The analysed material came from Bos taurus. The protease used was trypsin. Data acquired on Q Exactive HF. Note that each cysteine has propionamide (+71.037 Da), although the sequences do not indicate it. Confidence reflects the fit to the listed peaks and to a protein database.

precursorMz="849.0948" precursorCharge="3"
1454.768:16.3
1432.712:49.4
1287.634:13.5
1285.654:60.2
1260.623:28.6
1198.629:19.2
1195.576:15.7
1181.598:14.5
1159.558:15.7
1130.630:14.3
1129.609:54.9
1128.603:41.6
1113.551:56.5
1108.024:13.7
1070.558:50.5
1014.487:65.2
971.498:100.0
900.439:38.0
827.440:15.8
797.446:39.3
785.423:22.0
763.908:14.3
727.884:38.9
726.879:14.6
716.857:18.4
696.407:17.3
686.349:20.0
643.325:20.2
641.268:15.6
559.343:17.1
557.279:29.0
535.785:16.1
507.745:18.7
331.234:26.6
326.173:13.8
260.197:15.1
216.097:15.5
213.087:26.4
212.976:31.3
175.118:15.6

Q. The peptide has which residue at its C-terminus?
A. K, lysine.

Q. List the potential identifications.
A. KVNAEGSVDNVFSQVCTHLDALK
Match probability: 99%
Next best: none

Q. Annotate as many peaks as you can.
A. 971.498 (y8), 1014.487 (b10), 1285.654 (y11), 1113.551 (b11), 1070.558 (y9), 1432.712 (y12), 797.446 (y7), 900.439 (b9), 557.279 (b11(2+)), 1260.623 (b12), 331.234 (y3), 785.423 (b8), 643.325 (y11(2+)), 686.349 (b7), 1198.629 (y10), 507.745 (b10(2+)), 716.857 (y12(2+)), 696.407 (y6), 559.343 (y5), 535.785 (y9(2+)), 1159.558 (y21(2+)), 216.097 (internal SQ), 260.197 (y2), 1181.598 (y10-17), 1108.024 (b20(2+))

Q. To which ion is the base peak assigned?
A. m/z 971.498 is identified as y8, representing the last 8 residues (CTHLDALK), charge 1+.

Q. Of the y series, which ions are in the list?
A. y2, y3, y5, y6, y7, y8, y9, y10, y11, y12 and y21.

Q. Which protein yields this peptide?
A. Adenylate kinase isoenzyme 1 (AK1, P00570), residues 172 to 194.